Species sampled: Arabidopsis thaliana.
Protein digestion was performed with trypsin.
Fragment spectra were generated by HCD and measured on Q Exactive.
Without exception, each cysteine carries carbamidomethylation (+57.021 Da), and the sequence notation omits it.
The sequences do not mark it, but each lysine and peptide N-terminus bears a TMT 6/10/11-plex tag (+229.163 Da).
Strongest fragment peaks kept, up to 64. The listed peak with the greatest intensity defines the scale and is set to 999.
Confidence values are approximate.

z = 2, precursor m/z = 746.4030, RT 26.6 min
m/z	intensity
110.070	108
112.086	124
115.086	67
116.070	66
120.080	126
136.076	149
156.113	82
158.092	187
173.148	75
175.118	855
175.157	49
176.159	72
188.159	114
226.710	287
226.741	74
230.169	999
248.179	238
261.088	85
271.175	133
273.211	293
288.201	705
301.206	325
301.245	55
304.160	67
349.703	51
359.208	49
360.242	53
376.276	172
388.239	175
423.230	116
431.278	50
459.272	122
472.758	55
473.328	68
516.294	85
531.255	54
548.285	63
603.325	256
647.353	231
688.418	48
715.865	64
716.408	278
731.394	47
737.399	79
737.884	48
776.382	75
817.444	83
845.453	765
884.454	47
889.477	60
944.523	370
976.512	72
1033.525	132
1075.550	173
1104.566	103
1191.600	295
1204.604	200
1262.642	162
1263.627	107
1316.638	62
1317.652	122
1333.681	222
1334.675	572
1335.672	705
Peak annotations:
ion	m/z
y1 +R	175.118
y2 +L	288.201
y4 +ME	548.285
y5 +V	647.353
y6 +E	776.382
y7 +L	889.477
y8 +S	976.512
y9 +G	1033.525
y10 +A	1104.566
y11 +S	1191.600
b1 +A	301.206
b2 +S	388.239
b3 +A	459.272
b4 +G	516.294
b5 +S	603.325
b6 +L	716.408
b7 +E	845.453
b8 +V	944.523
b9 +M	1075.550
b10 +E	1204.604
y1-NH3	158.092
y2-NH3	271.175
y4-NH3	531.255
a1	273.211
a2	360.242
a3	431.278
a6	688.418
parent-H2O^2+	737.399
parent-NH3^2+	737.884
int ME	261.088
immonium R-NH3	112.086
tag ion	230.169
Hits:
* ASAGSLEVMELR, confident, 99%
Molecular formula: C60[13C]4H111N16[15N]O21S; Precursor error: -3.4 ppm; Intensity explained: 63%; Bond coverage: 11 of 11; Precursor neutral mass: 1490.791 Da